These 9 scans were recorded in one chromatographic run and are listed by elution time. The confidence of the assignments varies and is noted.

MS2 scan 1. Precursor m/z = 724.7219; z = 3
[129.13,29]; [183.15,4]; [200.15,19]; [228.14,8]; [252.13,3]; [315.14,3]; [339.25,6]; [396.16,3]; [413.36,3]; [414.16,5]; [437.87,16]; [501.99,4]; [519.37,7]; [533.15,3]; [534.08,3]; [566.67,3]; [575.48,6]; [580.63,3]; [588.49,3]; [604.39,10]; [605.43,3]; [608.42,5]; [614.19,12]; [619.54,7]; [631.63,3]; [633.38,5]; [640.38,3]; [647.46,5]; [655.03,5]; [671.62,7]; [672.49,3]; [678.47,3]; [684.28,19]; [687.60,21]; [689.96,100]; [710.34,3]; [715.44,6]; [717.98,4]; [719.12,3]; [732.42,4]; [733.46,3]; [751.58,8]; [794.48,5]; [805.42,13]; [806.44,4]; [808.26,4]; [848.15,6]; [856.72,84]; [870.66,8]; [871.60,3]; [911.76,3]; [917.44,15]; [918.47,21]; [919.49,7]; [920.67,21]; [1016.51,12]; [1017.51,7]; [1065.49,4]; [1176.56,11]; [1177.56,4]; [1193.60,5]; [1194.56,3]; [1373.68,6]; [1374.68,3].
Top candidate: NLK[Carbamidomethyl]PIKPMQFLGDEETVR, probability 0.35; alternatively [Carbamidomethyl]-NLKPIKPMQFLGDEETVR, probability 0.25; alternatively NLKPIKPM[Carbamidomethyl]QFLGDEETVR, probability 0.05; alternatively NLKPIK[Carbamidomethyl]PMQFLGDEETVR, probability 0.05
Peak annotations under the best match: 200.15 = a2+ | 228.14 = b2+ | 396.16 = b3-NH3+ | 413.36 = b3+ | 633.38 = y5+ | 684.28 = b11++ | 751.58 = b6+ | 805.42 = y7+ | 806.44 = y7+ iso1 | 918.47 = y8+ | 919.49 = y8+ iso1 | 1065.49 = y9+ | 1176.56 = y10-NH3+ | 1177.56 = y10-NH3+ iso1 | 1193.60 = y10+ | 1194.56 = y10+ iso1

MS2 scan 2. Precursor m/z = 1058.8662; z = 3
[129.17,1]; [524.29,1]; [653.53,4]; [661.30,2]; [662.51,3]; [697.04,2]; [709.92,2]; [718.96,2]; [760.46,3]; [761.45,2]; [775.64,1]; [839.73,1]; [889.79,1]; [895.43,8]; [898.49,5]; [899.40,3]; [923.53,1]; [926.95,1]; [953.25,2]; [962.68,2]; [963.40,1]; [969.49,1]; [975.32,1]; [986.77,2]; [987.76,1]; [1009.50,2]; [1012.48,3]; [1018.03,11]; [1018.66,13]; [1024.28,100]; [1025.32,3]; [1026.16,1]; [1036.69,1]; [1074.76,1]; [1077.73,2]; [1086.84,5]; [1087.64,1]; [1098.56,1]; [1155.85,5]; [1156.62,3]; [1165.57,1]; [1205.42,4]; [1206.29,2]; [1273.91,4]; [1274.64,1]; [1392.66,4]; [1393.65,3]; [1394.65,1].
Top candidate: QLFHPEQLITGKEDAANN[Deamidated]YARGHYTIGK with an M+2 precursor, probability 0.20; alternatively QLFHPEQLITGKEDAAN[Deamidated]NYARGHYTIGK with an M+2 precursor, probability 0.15
Peak annotations under the best match: -

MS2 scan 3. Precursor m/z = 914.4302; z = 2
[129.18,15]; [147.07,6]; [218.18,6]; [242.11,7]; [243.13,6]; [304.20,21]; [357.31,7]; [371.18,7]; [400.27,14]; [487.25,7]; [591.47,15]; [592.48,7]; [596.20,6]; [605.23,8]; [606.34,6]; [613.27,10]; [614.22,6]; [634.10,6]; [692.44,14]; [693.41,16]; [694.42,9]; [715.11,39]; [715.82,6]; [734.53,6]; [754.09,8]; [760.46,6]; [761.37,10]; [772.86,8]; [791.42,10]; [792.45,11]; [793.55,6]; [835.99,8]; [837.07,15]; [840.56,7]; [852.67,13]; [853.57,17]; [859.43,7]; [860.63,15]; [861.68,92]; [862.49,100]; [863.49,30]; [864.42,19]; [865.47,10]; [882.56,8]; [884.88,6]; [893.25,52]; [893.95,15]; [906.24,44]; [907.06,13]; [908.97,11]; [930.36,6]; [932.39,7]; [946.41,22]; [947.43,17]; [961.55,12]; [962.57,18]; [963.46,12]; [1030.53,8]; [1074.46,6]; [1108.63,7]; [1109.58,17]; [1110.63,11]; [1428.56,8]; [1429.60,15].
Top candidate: unassigned

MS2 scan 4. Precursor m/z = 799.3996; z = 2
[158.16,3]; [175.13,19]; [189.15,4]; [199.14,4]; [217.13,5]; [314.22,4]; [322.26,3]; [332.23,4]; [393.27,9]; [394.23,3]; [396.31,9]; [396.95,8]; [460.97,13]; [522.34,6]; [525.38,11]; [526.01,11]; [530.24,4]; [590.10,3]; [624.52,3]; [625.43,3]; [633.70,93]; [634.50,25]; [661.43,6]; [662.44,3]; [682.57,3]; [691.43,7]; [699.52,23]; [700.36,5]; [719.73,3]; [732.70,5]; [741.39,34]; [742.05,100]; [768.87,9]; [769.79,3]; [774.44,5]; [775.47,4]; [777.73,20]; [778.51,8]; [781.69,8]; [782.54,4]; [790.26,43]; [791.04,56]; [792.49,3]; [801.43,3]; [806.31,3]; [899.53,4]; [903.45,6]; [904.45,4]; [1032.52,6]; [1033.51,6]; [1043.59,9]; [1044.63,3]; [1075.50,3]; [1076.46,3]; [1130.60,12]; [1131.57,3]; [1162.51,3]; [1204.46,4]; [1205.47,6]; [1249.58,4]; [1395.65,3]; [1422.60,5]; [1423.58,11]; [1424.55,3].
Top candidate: [Carbamyl]-GTEHSGSTVPSILNR, probability 0.35
Peak annotations: 158.16 = y1-NH3+ | 175.13 = y1+ | 522.34 = y10++ | 699.52 = y6+ | 700.36 = y6+ iso1 | 790.26 = precursor-H2O++ | 1043.59 = y10+ | 1044.63 = y10+ iso1 | 1130.60 = y11+ | 1131.57 = y11+ iso1 | 1249.58 = y12-H2O+ | 1395.65 = a14+ | 1423.58 = b14+ | 1424.55 = b14+ iso1

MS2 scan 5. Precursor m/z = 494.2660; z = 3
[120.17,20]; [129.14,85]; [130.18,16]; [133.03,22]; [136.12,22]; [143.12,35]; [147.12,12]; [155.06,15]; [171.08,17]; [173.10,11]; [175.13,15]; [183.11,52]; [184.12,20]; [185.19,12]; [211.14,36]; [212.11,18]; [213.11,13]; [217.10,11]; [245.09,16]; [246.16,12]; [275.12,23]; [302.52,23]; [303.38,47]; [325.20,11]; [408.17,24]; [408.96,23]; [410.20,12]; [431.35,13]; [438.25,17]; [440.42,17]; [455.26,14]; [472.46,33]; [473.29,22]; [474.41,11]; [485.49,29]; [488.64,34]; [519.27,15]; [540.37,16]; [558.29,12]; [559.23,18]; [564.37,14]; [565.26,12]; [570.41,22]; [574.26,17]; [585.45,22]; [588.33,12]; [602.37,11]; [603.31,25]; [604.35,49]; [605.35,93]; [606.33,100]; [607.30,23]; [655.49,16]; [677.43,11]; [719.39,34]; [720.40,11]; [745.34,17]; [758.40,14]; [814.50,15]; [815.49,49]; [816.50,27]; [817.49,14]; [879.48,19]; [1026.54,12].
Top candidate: [Carbamyl]-KAVLFC[Carbamidomethyl]LSEDKK, probability 0.50; alternatively K[Carbamyl]AVLFC[Carbamidomethyl]LSEDKK, probability 0.20
Peak annotations under the best match: 120.17 = imm(F) | 129.14 = y1-H2O+ | 147.12 = y1+ | 275.12 = y2+ | 325.20 = b3-NH3+ | 438.25 = b7++ or b4-NH3+ | 440.42 = y7++ | 455.26 = b4+ | 488.64 = precursor-H2O+++ | 519.27 = y4+ | 570.41 = y9++ | 588.33 = y5-H2O+ | 602.37 = b5+ | 606.33 = y5+ | 607.30 = y5+ iso1 | 655.49 = y11++ | 719.39 = y6+ | 720.40 = y6+ iso1 | 879.48 = y7+ | 1026.54 = y8+

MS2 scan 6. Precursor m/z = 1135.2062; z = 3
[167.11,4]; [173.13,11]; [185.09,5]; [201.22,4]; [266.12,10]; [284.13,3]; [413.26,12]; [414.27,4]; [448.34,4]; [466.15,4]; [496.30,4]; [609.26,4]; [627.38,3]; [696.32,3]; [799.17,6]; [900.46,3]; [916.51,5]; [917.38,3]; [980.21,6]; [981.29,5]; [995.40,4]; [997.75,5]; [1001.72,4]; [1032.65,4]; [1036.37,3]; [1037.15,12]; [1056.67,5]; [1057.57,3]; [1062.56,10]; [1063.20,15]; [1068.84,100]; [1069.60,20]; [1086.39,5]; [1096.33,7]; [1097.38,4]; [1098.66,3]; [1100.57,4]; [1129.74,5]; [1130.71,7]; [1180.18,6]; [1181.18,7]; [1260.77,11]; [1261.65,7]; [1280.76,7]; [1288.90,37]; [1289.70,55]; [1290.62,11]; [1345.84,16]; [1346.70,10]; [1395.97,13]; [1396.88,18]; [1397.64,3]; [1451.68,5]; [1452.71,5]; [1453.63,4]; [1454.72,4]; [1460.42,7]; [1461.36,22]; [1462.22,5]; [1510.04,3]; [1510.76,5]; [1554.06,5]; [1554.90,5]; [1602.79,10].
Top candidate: SLPSVETLGC[Carbamidomethyl]TSVIC[Carbamidomethyl]SDKTGTLTTNQMSVC[Carbamidomethyl]R with an M+1 precursor, probability 0.40; alternatively SLPSVETLGC[Carbamidomethyl]TSVIC[Carbamidomethyl]SDKTGTLTTN[Deamidated]QMSVC[Carbamidomethyl]R, probability 0.10; alternatively SLPSVETLGC[Carbamidomethyl]TSVIC[Carbamidomethyl]SDKTGTLTTNQ[Deamidated]MSVC[Carbamidomethyl]R, probability 0.10
Peak annotations under the best match: 173.13 = a2+ | 201.22 = b2+ | 696.32 = b7-H2O+ | 980.21 = y17++ | 995.40 = y8+ | 1062.56 = y29-H2O+++ or y29-NH3+++ | 1096.33 = y9+ | 1097.38 = y9+ iso1 | 1129.74 = y20++ | 1180.18 = y21++ | 1288.90 = y23++ | 1395.97 = y25++ | 1460.42 = y26++ | 1510.04 = y27++

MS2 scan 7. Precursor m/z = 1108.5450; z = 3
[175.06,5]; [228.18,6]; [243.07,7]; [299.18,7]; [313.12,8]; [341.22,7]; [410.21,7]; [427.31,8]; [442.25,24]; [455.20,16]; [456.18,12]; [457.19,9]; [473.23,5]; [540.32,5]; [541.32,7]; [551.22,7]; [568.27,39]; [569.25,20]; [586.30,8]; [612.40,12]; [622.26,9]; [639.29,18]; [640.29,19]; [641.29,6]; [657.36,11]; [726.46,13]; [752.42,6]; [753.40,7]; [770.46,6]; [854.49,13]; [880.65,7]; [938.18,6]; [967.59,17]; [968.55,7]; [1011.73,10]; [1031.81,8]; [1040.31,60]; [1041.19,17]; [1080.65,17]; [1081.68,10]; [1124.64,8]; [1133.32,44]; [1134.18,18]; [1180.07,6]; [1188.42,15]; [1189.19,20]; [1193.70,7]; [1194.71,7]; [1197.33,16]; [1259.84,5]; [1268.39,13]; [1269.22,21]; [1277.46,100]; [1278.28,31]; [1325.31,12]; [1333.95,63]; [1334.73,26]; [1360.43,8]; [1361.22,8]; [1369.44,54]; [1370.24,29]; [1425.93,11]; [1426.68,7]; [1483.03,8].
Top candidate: ETGANLAIC[Carbamidomethyl]Q[Deamidated]WGFDDEANHLLLQNGLPAVR, probability 0.40; alternatively ETGANLAIC[Carbamidomethyl]QWGFDDEAN[Deamidated]HLLLQNGLPAVR, probability 0.30; alternatively ETGANLAIC[Carbamidomethyl]QWGFDDEANHLLLQNGLPAVR with an M+1 precursor, probability 0.25
Peak annotations under the best match: 175.06 = y1+ | 341.22 = b4-H2O+ | 442.25 = y4+ | 455.20 = b5-H2O+ | 473.23 = b5+ | 541.32 = y10++ | 568.27 = b6-H2O+ | 586.30 = b6+ | 612.40 = y6+ | 639.29 = b7-H2O+ | 640.29 = b7-NH3+ | 641.29 = b7-NH3+ iso1 | 657.36 = b7+ | 726.46 = y7+ | 752.42 = b8-H2O+ | 753.40 = b8-NH3+ | 770.46 = b8+ | 854.49 = y8+ | 880.65 = y16++ | 938.18 = y17++ | 967.59 = y9+ | 968.55 = y9+ iso1 | 1011.73 = y18++ | 1031.81 = y28+++ or y19-NH3++ | 1040.31 = y19++ | 1080.65 = y10+ | 1081.68 = y10+ iso1 | 1133.32 = y20++ | 1193.70 = y11+ | 1194.71 = y11+ iso1 | 1277.46 = y22++ | 1325.31 = y23-H2O++ | 1333.95 = y23++ | 1369.44 = y24++ | 1426.68 = y25++

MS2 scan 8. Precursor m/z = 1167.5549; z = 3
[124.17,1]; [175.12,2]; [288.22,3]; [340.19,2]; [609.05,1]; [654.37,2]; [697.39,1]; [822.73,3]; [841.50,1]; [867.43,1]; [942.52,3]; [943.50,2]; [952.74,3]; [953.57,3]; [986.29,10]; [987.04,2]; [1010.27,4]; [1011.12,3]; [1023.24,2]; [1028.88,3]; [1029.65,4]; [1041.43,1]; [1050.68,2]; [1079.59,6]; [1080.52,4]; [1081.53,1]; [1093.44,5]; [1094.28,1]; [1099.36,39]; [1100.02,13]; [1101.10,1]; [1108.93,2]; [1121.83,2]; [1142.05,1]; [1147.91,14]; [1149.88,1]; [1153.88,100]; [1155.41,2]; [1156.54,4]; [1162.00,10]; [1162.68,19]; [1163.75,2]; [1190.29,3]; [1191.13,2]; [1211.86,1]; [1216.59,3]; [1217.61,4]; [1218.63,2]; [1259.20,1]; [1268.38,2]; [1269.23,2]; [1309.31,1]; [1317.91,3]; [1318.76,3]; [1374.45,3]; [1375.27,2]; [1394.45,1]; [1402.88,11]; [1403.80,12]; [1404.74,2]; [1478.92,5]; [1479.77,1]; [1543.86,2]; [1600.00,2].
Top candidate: [Carbamidomethyl]-YPIEHGIVTNWDDMEKIWHHTFYNELR, probability 0.50; alternatively YPIEH[Carbamidomethyl]GIVTNWDDMEKIWHHTFYNELR, probability 0.15
Peak annotations under the best match: 288.22 = y2+ | 822.73 = y12++ | 942.52 = y7+ | 952.74 = y14++ | 1010.27 = y15++ | 1079.59 = y8+ | 1080.52 = y8+ iso1 | 1162.00 = precursor-H2O+++ | 1216.59 = y9+ | 1217.61 = y18++ | 1268.38 = y19++ | 1317.91 = y20++ | 1374.45 = y21++ | 1402.88 = y22++ or y10+ | 1403.80 = b22++

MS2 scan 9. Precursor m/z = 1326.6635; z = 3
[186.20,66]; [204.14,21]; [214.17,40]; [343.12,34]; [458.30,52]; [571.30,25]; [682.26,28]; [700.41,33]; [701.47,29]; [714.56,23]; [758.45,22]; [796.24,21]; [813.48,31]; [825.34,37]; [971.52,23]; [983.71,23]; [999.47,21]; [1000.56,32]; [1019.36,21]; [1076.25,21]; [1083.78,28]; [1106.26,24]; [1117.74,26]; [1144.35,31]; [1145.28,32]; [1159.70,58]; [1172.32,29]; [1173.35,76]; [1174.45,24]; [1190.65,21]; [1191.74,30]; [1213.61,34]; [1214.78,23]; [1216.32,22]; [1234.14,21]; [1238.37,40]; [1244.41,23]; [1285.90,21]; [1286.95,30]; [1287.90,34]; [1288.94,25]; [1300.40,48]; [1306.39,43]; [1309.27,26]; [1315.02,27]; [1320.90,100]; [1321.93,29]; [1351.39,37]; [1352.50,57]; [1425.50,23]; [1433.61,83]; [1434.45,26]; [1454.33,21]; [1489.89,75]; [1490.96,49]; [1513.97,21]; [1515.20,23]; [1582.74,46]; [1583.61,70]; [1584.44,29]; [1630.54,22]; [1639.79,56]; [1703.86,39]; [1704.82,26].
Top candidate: NVEDIELWLYEVEGHLASDDYGKDLTN[Deamidated]VQNLQKK with an M+1 precursor, probability 0.60; alternatively NVEDIELWLYEVEGHLASDDYGKDLTNVQNLQKK with an M+2 precursor, probability 0.15; alternatively NVEDIELWLYEVEGHLASDDYGKDLTNVQN[Deamidated]LQKK with an M+1 precursor, probability 0.05
Peak annotations under the best match: 186.20 = a2+ | 214.17 = b2+ | 343.12 = b3+ | 458.30 = b4+ | 571.30 = b5+ | 682.26 = b6-H2O+ | 700.41 = b6+ | 758.45 = y6+ | 813.48 = b7+ | 971.52 = a8+ | 999.47 = b8+ | 1019.36 = y18++ | 1076.25 = y19++ | 1144.35 = y20++ | 1173.35 = y21++ | 1286.95 = y23++ | 1433.61 = y25++ | 1489.89 = y26++ | 1582.74 = y27++ | 1630.54 = y28-H2O++ | 1639.79 = y28++ | 1703.86 = y29++

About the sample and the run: Organism: Mus musculus. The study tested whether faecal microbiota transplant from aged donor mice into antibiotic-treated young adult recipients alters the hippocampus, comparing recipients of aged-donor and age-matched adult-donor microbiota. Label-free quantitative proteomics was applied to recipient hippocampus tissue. Cleavage enzyme: trypsin. Run on Orbitrap Fusion ETD, fragmented with HCD. Expect fragment mass errors of up to 0.5 m/z.